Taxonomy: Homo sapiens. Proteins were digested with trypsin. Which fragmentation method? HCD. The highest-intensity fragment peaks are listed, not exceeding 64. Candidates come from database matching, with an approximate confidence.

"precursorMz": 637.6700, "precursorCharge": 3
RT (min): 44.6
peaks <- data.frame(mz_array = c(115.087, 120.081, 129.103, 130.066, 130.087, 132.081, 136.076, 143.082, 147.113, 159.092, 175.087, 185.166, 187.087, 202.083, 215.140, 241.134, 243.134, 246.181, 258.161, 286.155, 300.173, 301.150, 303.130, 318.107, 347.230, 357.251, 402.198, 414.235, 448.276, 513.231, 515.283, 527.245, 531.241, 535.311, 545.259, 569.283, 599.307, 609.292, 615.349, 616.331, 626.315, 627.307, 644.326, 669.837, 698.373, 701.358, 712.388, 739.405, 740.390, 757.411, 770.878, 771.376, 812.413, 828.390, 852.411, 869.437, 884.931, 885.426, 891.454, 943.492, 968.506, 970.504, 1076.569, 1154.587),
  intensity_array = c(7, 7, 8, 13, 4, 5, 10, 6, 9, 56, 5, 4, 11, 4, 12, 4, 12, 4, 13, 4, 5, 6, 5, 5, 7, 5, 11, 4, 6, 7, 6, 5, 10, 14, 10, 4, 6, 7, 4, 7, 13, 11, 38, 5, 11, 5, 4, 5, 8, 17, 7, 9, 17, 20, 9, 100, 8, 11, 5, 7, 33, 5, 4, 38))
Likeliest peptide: IETSNVIWVGNYSTTVK
Match confidence: 0.99
Next best: -
Molecular formula: C86H135N21O28
Theoretical neutral mass: 1909.9785 Da
Precursor error: +5.0 ppm
Cleavages seen: 13 of 16
Protein: Oncostatin-M-specific receptor subunit beta (OSMR, Q99650)
Species: Homo sapiens
Fragment annotation:
129.103,y1-H2O
130.087,y1-NH3
136.076,Y immonium
147.113,y1
159.092,W immonium
202.083,int. SN
215.140,a2
243.134,b2
246.181,y2
258.161,int. WV-CO
286.155,int. WV
300.173,int. IW
301.150,int. SNV
303.130,int. TSN
347.230,y3
402.198,int. TSNV
414.235,int. SNVI
448.276,y4
527.245,b5-H2O
535.311,y5
545.259,b5
569.283,y10-NH3++
616.331,a6
626.315,b6-H2O
644.326,b6
698.373,y6
739.405,b7-H2O
740.390,b7-NH3
757.411,b7
812.413,y7
852.411,y8-NH3
869.437,y8
943.492,b8
968.506,y9
1154.587,y10